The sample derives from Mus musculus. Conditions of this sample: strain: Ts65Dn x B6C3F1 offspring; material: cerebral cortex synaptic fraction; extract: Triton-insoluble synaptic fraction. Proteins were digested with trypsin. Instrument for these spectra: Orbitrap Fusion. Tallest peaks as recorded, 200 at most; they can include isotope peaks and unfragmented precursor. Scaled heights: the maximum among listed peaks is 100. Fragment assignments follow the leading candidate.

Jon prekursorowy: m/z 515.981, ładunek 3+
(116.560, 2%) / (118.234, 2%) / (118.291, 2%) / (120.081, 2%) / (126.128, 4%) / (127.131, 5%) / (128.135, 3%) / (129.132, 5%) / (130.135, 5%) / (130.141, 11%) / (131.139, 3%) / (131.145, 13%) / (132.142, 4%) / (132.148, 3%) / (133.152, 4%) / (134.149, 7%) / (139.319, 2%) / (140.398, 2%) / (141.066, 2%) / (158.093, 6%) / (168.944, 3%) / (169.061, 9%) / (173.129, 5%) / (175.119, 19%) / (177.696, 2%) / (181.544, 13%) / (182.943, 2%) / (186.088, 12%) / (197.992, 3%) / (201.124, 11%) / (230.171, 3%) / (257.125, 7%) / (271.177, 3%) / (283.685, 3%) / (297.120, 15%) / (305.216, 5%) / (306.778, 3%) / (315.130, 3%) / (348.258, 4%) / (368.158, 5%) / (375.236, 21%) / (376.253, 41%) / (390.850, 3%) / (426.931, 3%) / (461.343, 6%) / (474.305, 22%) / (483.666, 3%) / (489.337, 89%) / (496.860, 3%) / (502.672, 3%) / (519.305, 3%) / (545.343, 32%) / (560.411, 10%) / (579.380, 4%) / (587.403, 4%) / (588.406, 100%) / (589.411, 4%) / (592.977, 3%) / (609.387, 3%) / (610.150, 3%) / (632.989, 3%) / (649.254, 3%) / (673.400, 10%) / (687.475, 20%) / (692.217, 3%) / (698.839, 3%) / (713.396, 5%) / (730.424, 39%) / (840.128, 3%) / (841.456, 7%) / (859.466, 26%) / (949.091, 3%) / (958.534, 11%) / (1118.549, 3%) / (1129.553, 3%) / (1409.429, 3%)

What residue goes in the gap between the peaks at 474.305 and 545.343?
Spacing 71.038 -> alanine (A), residue mass 71.037.

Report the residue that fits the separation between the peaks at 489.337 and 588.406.
gap=99.069; residue=valine (V); residue mass=99.068

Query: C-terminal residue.
R, that is, arginine.

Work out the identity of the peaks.
y(1)+ +R (175.119), y(3)+ +SL (375.236), y(4)+ +V (474.305), y(5)+ +A (545.343), y(6)+ +Q (673.400), y(7)+ +G (730.424), y(8)+ +E (859.466), y(9)+ +V (958.534), b(1)+ +(tmtpro)-A (376.253), b(2)+ +L (489.337), b(3)+ +V (588.406), b(4)+ +V (687.475), y(1)-NH3+ (158.093), y(2)-NH3+ (271.177), y(7)-NH3+ (713.396), y(8)-H2O+ (841.456), a(1)+ (348.258), a(2)+ (461.343), a(3)+ (560.411), internal SL-CO (173.129), internal GQ (186.088), internal SL (201.124), internal GQA (257.125), internal EGQ-H2O (297.120), internal EGQ (315.130), intact tag (305.216), reporter (126.128), reporter (127.131), reporter (128.135), reporter (129.132), reporter (130.135), reporter (130.141), reporter (131.139), reporter (131.145), reporter (132.142), reporter (132.148), reporter (133.152), reporter (134.149), b(3)+ isotope (589.411)

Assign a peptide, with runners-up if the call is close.
1. (tmtpro)-ALVVEGQAVSLR (99%)

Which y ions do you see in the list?
y1, y3, y4, y5, y6, y7, y8 and y9.

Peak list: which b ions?
b1, b2, b3 and b4.

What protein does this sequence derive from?
Leucine-rich repeat and fibronectin type III domain-containing protein 1 (Lrfn1, Q2WF71), residues 309 to 320.

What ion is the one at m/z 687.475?
The ion b(4)+ gives the peak at m/z 687.475; it corresponds to the first 4 residues (ALVV), charge 1+.